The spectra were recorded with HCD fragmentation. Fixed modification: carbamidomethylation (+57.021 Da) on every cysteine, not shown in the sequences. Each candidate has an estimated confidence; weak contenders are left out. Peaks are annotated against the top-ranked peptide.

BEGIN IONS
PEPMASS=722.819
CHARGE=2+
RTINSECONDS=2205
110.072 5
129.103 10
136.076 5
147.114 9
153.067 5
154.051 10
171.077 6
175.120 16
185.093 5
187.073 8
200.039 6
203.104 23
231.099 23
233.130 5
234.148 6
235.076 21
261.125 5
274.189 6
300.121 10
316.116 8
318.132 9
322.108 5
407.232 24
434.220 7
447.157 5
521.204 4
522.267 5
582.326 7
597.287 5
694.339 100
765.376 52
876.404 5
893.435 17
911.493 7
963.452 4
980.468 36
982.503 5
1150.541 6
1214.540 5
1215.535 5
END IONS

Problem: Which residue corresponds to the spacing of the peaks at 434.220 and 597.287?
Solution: The peaks are 163.067 apart, matching tyrosine (Y) with residue mass 163.063.

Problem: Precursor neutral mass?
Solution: 1443.623 Da, obtained as 2 × (m/z − 1.00728).

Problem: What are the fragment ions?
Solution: imm. Y (136.08); y(1) (175.12); a(2) (203.10); b(2) (231.10); PY-CO internal (233.13); SM[Oxidation] internal (235.08); PY internal (261.13); y(2) (274.19); b(3)-H2O (300.12); b(3) (318.13); SM[Oxidation]S internal (322.11); y(3) (434.22); b(4)-H2O (447.16); y(4) (597.29); y(5) (694.34); y(6) (765.38); y(7)-NH3 (876.40); y(7) (893.44); y(8) (980.47); y(10)-CH4SO (1150.54); y(10) (1214.54); y(10) isotope (1215.54)

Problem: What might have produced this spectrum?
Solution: TESM[Oxidation]SQAPYCVR
Est. probability: 99%

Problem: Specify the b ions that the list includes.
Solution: b2 and b3.

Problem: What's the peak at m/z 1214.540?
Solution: Peak m/z 1214.540 -> y(10): the last 10 residues (SMSQAPYCVR), charge 1+.

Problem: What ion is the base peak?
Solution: At m/z 694.339 the ion is y(5), which denotes the last 5 residues (PYCVR), charge 1+.